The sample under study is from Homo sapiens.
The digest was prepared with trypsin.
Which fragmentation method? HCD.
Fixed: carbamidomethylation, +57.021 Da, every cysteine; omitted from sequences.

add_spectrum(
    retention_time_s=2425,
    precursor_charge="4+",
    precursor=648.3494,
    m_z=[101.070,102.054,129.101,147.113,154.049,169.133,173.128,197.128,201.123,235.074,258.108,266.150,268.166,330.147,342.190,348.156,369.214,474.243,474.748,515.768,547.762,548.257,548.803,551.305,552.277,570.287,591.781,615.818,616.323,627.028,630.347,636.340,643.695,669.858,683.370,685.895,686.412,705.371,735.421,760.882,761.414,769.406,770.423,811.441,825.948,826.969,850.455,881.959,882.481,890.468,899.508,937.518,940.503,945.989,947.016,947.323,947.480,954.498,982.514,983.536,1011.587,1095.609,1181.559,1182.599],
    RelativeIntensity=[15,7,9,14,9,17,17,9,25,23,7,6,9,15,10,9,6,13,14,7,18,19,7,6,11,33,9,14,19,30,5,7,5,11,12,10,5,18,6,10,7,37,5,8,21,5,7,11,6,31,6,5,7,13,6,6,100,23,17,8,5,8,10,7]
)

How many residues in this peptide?
It contains 23 residues.

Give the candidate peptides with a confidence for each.
PVATSNIQELQAQISRHEELAQK
ID confidence: 90%

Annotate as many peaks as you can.
imm Q = 101.070 | imm E = 102.054 | y1-H2O+ = 129.101 | y1+ = 147.113 | a2+ = 169.133 | b2+ = 197.128 | b3+ = 268.166 | b4+ = 369.214 | b6-H2O+ = 552.277 | b6+ = 570.287 | y11++ = 669.858 | b7+ = 683.370 | y12++ = 705.371 | y13++ = 769.406 | y14++ = 825.948 | y15-NH3++ = 881.959 | y15++ = 890.468 | y16-NH3++ = 945.989 | y16++ = 954.498

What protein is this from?
Nesprin-1 (SYNE1, Q8NF91), residues 5765 to 5787.

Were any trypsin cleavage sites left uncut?
1 in total, after R16.

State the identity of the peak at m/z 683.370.
m/z 683.370 represents b7+, namely the first 7 residues (PVATSNI), charge 1+.